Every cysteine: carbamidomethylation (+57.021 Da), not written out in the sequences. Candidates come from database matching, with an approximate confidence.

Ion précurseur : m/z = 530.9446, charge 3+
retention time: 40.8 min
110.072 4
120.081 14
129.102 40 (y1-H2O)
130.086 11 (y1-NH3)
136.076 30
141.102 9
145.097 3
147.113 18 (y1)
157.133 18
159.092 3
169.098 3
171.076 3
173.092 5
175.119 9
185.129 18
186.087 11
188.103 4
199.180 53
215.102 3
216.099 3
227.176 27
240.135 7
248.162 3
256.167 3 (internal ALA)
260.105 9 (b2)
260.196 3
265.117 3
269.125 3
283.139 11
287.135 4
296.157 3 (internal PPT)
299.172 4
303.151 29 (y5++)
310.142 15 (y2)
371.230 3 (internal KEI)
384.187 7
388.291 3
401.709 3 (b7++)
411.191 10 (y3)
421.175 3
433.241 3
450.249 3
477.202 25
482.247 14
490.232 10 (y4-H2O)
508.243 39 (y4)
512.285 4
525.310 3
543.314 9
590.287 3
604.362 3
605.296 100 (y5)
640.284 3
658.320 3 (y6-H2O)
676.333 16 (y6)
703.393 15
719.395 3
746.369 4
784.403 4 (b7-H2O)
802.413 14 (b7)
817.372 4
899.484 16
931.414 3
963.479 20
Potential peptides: {"MQKEITALAPPTM(diox)K": "90%"}
Modified residues: dioxidation on M13 | Formula: C68H119N17O22S2 | Precursor error: -2.3 ppm | Observed mass: 1589.812 Da | Stretches of unproven order: M1-Q2, K3-A7

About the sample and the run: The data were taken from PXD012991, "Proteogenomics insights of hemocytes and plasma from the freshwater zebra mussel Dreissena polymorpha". This one is from Dreissena polymorpha. Proteolytic enzyme: trypsin. Mass spectrometer used: Q Exactive.